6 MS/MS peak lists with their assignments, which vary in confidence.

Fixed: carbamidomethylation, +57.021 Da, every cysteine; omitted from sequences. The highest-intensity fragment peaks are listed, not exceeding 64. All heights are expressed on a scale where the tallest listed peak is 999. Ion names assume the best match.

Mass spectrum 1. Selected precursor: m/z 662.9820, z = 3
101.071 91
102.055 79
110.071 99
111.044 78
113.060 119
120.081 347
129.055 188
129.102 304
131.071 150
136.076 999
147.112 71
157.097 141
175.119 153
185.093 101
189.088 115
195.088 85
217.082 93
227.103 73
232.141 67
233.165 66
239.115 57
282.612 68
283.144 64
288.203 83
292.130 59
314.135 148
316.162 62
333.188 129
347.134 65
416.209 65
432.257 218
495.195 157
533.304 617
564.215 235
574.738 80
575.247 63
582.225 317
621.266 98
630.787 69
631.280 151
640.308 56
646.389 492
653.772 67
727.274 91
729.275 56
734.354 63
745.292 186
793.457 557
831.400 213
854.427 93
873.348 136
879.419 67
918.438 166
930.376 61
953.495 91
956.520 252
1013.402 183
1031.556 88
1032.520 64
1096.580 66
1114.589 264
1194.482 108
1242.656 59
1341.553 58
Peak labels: 175.119 -> y1 +R; 232.141 -> y2 +G; 333.188 -> y3 +T; 432.257 -> y4 +V; 533.304 -> y5 +T; 646.389 -> y6 +I; 793.457 -> y7 +F; 956.520 -> y8 +Y; 1114.589 -> y10 +GT; 1242.656 -> y11 +Q; 195.088 -> b2 +HG; 495.195 -> b5 +N(deam)GQ; 582.225 -> b6 +S; 745.292 -> b7 +Y; 873.348 -> b8 +Q; 930.376 -> b9 +G; 1194.482 -> b11 +TY; 1341.553 -> b12 +F; 316.162 -> y3-NH3; 1096.580 -> y10-H2O; 564.215 -> b6-H2O; 282.612 -> b6-H2O++; 727.274 -> b7-H2O; 1013.402 -> b10-H2O; 292.130 -> internal YQ; 101.071 -> imm Q; 110.071 -> imm H; 120.081 -> imm F; 136.076 -> imm Y
Assignment: HGN(deam)GQSYQGTYFITVTGR
Conf.: fairly high
Not ruled out: HGNGQ(deam)SYQGTYFITVTGR (very low)
Same sequence; the site is what is uncertain.

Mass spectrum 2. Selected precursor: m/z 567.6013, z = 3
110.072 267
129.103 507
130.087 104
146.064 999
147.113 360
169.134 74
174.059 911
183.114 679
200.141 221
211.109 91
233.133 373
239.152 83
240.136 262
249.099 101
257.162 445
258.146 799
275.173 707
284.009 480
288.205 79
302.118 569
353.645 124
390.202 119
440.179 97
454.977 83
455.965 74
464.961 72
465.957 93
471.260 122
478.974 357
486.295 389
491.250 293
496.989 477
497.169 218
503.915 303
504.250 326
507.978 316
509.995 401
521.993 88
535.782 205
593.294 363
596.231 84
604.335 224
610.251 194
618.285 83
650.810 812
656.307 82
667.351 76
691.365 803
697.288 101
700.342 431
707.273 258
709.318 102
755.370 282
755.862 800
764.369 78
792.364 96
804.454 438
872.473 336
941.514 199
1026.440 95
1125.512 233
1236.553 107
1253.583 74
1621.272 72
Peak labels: 147.113 -> y1 +K; 275.173 -> y2 +Q; 390.202 -> y3 +D; 491.250 -> y4 +T; 604.335 -> y5 +L; 691.365 -> y6 +S; 804.454 -> y7 +L; 941.514 -> y8 +H; 471.260 -> y8++; 535.782 -> y9++ +E; 593.294 -> y10++ +D; 650.810 -> y11++ +D; 700.342 -> y12++ +V; 764.369 -> y13++ +Q; 174.059 -> b1 +(ac)-M; 302.118 -> b2 +Q; 656.307 -> b11++; 129.103 -> y1-H2O; 130.087 -> y1-NH3; 257.162 -> y2-H2O; 258.146 -> y2-NH3; 755.370 -> y13-H2O++; 755.862 -> y13-NH3++; 146.064 -> a1; 497.169 -> internal DDEH; 110.072 -> imm H
Assignment: (ac)-MQVDDEHLSLTDQK
Conf.: high

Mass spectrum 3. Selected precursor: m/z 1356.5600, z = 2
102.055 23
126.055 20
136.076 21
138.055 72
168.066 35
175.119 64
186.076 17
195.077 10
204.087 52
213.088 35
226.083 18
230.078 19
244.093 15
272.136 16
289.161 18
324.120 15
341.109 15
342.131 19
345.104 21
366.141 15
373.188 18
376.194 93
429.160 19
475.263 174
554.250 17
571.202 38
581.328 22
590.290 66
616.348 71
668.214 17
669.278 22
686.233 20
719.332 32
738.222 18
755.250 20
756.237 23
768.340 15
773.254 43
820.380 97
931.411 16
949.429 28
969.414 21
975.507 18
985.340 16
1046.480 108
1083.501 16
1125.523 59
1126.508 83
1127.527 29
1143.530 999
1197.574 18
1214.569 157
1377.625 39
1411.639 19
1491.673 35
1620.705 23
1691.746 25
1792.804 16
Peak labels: 175.119 -> y1 +R; 289.161 -> y2 +N; 376.194 -> y3 +S; 475.263 -> y4 +V; 590.290 -> y5 +D; 719.332 -> y6 +E; 820.380 -> y7 +T; 949.429 -> y8 +E; 1046.480 -> y9 +P; 1143.530 -> y10 +P; 1214.569 -> y11 +A; 1377.625 -> y12 +Y; 1491.673 -> y13 +N; 1620.705 -> y14 +E; 1691.746 -> y15 +A; 1792.804 -> y16 +T; 272.136 -> y2-NH3; 931.411 -> y8-H2O; 1125.523 -> y10-H2O; 1126.508 -> y10-NH3; 213.088 -> b2-H2O; 342.131 -> b3-H2O; 571.202 -> b5-H2O; 686.233 -> b6-H2O; 773.254 -> b7-H2O; 102.055 -> a1; 226.083 -> internal EN-H2O; 230.078 -> internal NN(deam); 244.093 -> internal EN; 345.104 -> internal NN(deam)D; 554.250 -> internal PPETE; 669.278 -> internal PPETED; 136.076 -> imm Y
Assignment: ETENN(deam)DSETAENYAPPETEDVSNR
Conf.: low
Not ruled out: ETEN(deam)NDSETAENYAPPETEDVSNR (low)
Same sequence; the site is what is uncertain.

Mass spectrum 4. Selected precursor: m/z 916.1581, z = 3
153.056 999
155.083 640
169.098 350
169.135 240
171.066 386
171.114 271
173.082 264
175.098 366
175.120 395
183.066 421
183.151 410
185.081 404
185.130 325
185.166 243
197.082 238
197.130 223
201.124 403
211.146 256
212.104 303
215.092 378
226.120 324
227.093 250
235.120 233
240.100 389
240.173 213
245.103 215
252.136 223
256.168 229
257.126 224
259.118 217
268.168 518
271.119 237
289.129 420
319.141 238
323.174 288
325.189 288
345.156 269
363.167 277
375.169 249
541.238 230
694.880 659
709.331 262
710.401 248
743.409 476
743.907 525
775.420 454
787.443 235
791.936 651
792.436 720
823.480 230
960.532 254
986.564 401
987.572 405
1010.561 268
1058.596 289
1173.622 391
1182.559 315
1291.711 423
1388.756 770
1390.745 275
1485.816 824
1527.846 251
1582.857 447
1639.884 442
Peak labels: 175.120 -> y1 +R; 710.401 -> y8; 823.480 -> y9 +L; 960.532 -> y10 +H; 1291.711 -> y13 +PSF; 1388.756 -> y14 +P; 694.880 -> y14++; 1485.816 -> y15 +P; 743.409 -> y15++; 1582.857 -> y16 +P; 791.936 -> y16++; 1639.884 -> y17 +G; 1010.561 -> y21++; 257.126 -> b2 +QQ; 240.100 -> b2-NH3; 541.238 -> b5-H2O; 709.331 -> b7-H2O; 212.104 -> internal GGP; 226.120 -> internal APG; 252.136 -> internal GPP; 268.168 -> internal PGI; 323.174 -> internal PAPG; 325.189 -> internal LGGP; 743.907 -> y15++ iso1; 792.436 -> y16++ iso1
Assignment: QQSTNPAPGILGPPPPSFHLGGPAVGPR
Conf.: fairly high

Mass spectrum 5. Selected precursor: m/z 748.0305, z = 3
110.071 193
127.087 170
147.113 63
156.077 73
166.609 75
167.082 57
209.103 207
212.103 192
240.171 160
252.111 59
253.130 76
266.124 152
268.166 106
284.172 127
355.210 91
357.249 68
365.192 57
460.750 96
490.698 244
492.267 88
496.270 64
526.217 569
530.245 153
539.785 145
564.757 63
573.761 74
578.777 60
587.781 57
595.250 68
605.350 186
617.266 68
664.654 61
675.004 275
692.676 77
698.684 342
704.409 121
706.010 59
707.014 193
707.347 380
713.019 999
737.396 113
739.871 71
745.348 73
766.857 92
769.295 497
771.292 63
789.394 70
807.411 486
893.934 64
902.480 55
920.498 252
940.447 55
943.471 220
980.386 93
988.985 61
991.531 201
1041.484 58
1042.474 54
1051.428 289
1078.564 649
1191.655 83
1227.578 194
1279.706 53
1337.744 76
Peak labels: 147.113 -> y1 +K; 284.172 -> y2 +H; 355.210 -> y3 +A; 492.267 -> y4 +H; 605.350 -> y5 +L; 807.411 -> y7 +SD; 920.498 -> y8 +L; 460.750 -> y8++; 991.531 -> y9 +A; 496.270 -> y9++; 1078.564 -> y10 +S; 539.785 -> y10++; 1191.655 -> y11 +L; 737.396 -> y14++ +PNA; 789.394 -> y7-H2O; 902.480 -> y8-H2O; 573.761 -> b11-NH3++; 110.071 -> imm H
Assignment: VAHVDDMPNALSALSDLHAHK isolated at M+1
Conf.: medium
Not ruled out: VAHVDDMPN(deam)ALSALSDLHAHK (very low)
Either deamidation, or the instrument picked a heavier isotope.

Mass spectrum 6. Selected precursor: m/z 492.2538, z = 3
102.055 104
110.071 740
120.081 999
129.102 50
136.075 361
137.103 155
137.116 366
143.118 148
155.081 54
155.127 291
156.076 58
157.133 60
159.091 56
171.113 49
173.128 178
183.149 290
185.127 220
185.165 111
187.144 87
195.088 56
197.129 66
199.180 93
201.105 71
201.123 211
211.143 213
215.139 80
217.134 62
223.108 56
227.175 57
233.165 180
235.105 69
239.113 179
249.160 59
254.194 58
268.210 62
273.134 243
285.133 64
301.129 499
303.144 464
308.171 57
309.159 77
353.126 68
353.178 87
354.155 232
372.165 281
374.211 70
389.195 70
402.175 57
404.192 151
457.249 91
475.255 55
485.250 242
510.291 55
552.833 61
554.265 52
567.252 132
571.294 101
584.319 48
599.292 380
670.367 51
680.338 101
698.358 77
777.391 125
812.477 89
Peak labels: 303.144 -> y2 +HF; 404.192 -> y3 +T; 567.252 -> y4 +Y; 680.338 -> y5 +L; 777.391 -> y6 +P; 389.195 -> y6++; 301.129 -> b2 +HY; 372.165 -> b3 +A; 485.250 -> b4 +L; 599.292 -> b5 +N; 698.358 -> b6 +V; 285.133 -> y2-H2O; 354.155 -> b3-H2O; 273.134 -> a2; 571.294 -> a5; 670.367 -> a6; 157.133 -> internal AL-CO; 183.149 -> internal PL-CO; 185.127 -> internal AL; 197.129 -> internal VP; 211.143 -> internal PL; 235.105 -> internal YA; 239.113 -> internal TH; 402.175 -> internal YTH; 475.255 -> internal PLYT; 110.071 -> imm H; 120.081 -> imm F; 136.075 -> imm Y
Assignment: HYALNVPLYTHF
Conf.: high

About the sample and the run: Species: Homo sapiens. Tandem mass spectra were obtained by HCD.